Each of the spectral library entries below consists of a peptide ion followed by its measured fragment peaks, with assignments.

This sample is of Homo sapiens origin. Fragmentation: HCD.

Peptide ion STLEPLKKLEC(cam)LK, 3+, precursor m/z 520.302
120.081 42
129.102 83 y1-H2O
130.086 12 y1-NH3
135.504 5
136.075 24
143.081 32
147.113 26 y1
154.050 10
157.133 8
159.076 11
159.091 5
161.092 28 a2
169.097 7
171.076 7 b2-H2O
175.119 25
181.097 5
183.149 24
187.071 9
187.144 16
189.087 27 b2
197.128 13
199.107 8
200.164 9
201.123 9
206.432 5
211.144 15
213.087 13
215.139 29
225.123 5
226.154 5
242.186 8 y2-H2O
243.134 16
244.166 9
251.150 8
274.186 7
276.170 7
284.160 13 b3-H2O
294.181 9
301.187 11
302.124 5
316.113 12
339.239 7 int(PLK)
355.707 9
387.270 8
403.162 10 int(LEC(cam))
420.226 14 y3
426.220 11
429.195 5
439.208 8
440.210 9
441.198 7
450.749 6
459.776 17 y7++
464.748 5
475.228 8
514.769 7
516.318 19 y8++
530.776 6
531.258 8 y4-H2O
539.303 11
549.269 7 y4
563.327 5
564.843 100 y9++
573.349 14
597.927 5
610.338 17
620.359 46 y10-H2O++
629.363 5 y10++
644.342 7 y5-H2O
662.352 25 y5
675.347 8
685.904 14 y11++
699.472 5
710.406 10
723.426 8
736.425 8 y12++
757.336 5
772.435 8 y6-H2O
790.446 33 y6
808.617 5
884.514 7
885.523 8
918.540 27 y7
927.489 8
959.268 5
968.088 5
982.569 9
1002.980 5
1028.271 5
1028.521 8
1031.619 11 y8
1044.030 5
1097.107 8
1128.679 18 y9
1209.674 8
1210.689 8
1214.266 5
1414.279 6
1450.223 6
1525.672 5
Est. probability: 99%